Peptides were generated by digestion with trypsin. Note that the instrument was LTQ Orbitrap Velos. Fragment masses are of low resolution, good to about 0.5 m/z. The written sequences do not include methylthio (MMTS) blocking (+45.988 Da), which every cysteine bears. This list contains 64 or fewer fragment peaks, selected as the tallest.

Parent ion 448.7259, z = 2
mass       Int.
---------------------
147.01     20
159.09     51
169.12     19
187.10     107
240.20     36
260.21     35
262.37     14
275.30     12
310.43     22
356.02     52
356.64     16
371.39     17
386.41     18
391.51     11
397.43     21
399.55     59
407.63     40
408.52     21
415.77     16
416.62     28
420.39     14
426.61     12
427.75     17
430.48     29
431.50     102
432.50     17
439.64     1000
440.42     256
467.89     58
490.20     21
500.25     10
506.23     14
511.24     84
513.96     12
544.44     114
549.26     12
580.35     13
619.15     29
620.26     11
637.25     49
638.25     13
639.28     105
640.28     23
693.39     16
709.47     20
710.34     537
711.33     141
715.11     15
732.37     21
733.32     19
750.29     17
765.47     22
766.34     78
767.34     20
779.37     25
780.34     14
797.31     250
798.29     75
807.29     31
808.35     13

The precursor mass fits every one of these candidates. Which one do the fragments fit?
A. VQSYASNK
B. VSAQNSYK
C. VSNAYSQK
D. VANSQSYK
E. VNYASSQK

Chosen: B (VSAQNSYK).

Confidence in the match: 99%
Assignments:
a2 159.09
b2 187.10
b3-H2O 240.20
parent-H2O++ 439.64
y4 511.24
y5 639.28
y5 isotope 640.28
y6 710.34
y6 isotope 711.33
b7-H2O 732.37
y7-H2O 779.37
y7 797.31
y7 isotope 798.29